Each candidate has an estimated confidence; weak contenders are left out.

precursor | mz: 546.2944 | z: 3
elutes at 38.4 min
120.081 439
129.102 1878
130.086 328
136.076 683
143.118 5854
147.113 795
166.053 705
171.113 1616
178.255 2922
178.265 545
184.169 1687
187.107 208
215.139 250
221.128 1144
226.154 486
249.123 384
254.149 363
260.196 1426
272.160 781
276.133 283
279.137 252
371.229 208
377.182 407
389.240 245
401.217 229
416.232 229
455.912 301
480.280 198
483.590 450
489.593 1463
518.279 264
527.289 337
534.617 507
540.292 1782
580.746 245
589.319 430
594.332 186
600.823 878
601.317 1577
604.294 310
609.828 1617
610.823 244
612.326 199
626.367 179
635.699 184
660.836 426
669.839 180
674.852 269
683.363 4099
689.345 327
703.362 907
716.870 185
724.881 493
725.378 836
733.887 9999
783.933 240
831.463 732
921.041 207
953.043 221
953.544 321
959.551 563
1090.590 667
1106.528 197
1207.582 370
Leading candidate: GLTFQMKKNAEELK 0.99
Modifications: none
Theoretical neutral mass: 1635.8654 Da
Error: -2.5 ppm
Cleavages seen: 13 of 13
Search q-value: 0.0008
From protein: Apolipoprotein A-IV (APOA4, P06727)
Position in protein: 240-253
Taxon: Homo sapiens
Assignments: 120.081 imm(F), 129.102 y(1)-H2O, 130.086 y(1)-NH3, 143.118 a(2), 147.113 y(1), 171.113 b(2), 215.139 internal-LT, 221.128 internal-TF-CO, 249.123 internal-TF, 254.149 b(3)-H2O, 260.196 y(2), 272.160 b(3), 276.133 internal-FQ, 371.229 y(3)-H2O, 377.182 internal-TFQ, 389.240 y(3), 401.217 b(4)-H2O, 416.232 y(7) 2+, 455.912 y(11) 3+, 480.280 y(8) 2+, 489.593 y(12) 3+, 518.279 y(4), 527.289 y(13) 3+, 540.292 prec-H2O 3+, 589.319 y(5), 600.823 y(10)-H2O 2+, 601.317 y(10)-NH3 2+, 609.828 y(10) 2+, 674.852 y(11)-NH3 2+, 683.363 y(11) 2+, 689.345 b(12) 2+, 703.362 y(6), 724.881 y(12)-H2O 2+, 725.378 y(12)-NH3 2+, 733.887 y(12) 2+, 831.463 y(7), 959.551 y(8), 1090.590 y(9)

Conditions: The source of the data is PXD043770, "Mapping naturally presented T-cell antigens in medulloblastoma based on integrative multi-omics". organism=Homo sapiens. The sample: material: brain tumor tissue; clinical group: medulloblastoma; extract: HLA class II immunoprecipitation (Tü39 and L243). Enzyme: none (no digestion step). The instrument was Orbitrap Fusion Lumos, and the fragmentation method was HCD.